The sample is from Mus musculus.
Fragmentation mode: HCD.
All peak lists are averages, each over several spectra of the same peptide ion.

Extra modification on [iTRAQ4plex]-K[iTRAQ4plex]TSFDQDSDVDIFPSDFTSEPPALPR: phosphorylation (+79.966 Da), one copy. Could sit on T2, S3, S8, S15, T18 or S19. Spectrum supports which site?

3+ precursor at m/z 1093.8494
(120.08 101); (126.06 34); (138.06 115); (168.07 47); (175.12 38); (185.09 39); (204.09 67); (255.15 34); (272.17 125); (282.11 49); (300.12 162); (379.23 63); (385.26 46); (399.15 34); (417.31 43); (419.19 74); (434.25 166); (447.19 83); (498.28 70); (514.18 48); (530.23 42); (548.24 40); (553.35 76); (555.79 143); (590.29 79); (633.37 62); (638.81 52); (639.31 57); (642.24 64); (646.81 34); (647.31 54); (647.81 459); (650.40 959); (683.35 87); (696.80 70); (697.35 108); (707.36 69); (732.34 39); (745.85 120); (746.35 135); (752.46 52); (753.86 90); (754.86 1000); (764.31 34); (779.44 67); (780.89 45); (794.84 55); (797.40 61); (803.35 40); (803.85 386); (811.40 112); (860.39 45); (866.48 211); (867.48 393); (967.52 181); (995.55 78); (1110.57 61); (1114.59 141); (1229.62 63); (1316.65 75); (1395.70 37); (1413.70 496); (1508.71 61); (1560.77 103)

The ions b5²⁺ at 434.25, b7²⁺ at 555.79 and b5 at 867.48 fit S8 and not S3. b5²⁺ at 434.25, b7²⁺ at 555.79 and b5 at 867.48 will fit S8 but will not fit T2. Placement on S8 fits b11²⁺ at 803.85, y13 at 1413.70 and y14 at 1560.77; placement on S15 does not. The site is S8, that is, [iTRAQ4plex]-K[iTRAQ4plex]TSFDQDS[Phospho]DVDIFPSDFTSEPPALPR.

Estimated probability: 0.99
Assignments: {"b11-H3PO4²⁺": 754.86, "y6": 650.40, "y13": 1413.70, "b9-H3PO4²⁺": 647.81, "b5": 867.48, "b11²⁺": 803.85, "y8": 866.48, "y9": 967.52, "b5²⁺": 434.25, "internal PSD": 300.12, "b7²⁺": 555.79, "y10": 1114.59, "y2": 272.17, "b12-H3PO4²⁺": 811.40, "b10-H3PO4²⁺": 697.35, "y14": 1560.77, "imm F": 120.08, "internal FPSD": 447.19, "b8-H3PO4²⁺": 590.29, "b6": 995.55, "y5": 553.35, "y12": 1316.65, "b6²⁺": 498.28, "b9²⁺": 696.80, "y13²⁺": 707.36, "y7": 779.44, "internal PPAL": 379.23, "y11": 1229.62, "y6-NH3": 633.37, "b11-H3PO4": 1508.71, "b7": 1110.57, "b11-H2O²⁺": 794.84, "b4": 752.46, "internal PSD-H2O": 282.11, "y3": 385.26, "b12²⁺": 860.39, "y14²⁺": 780.89, "b1": 417.31, "internal PSDFT": 548.24, "internal PS": 185.09, "y1": 175.12, "y13-H2O": 1395.70, "y2-NH3": 255.15}